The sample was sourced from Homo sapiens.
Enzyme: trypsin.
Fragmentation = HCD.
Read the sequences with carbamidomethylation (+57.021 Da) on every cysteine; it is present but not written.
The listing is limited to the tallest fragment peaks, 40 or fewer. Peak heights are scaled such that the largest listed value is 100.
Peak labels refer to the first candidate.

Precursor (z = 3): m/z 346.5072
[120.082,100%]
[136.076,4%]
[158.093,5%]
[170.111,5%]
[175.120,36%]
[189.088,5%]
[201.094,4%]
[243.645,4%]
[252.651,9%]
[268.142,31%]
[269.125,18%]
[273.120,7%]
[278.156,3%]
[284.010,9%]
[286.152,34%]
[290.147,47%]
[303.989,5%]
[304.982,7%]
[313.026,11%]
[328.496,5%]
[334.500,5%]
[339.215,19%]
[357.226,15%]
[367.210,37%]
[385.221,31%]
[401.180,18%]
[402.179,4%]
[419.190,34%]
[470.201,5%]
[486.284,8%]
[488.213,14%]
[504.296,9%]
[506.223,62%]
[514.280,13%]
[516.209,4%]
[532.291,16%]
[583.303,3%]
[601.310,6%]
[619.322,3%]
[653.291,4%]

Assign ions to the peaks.
175.120 = y1, 290.147 = y2, 419.190 = y3, 506.223 = y4, 653.291 = y5, 286.152 = b2, 385.221 = b3, 532.291 = b4, 619.322 = b5, 158.093 = y1-17, 273.120 = y2-17, 401.180 = y3-18, 201.094 = y3-18^2, 488.213 = y4-18, 268.142 = b2-18, 269.125 = b2-17, 367.210 = b3-18, 514.280 = b4-18, 601.310 = b5-18, 357.226 = a3, 504.296 = a4, 120.082 = imm(F)

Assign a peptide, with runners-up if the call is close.
ERVFSEDR (99%)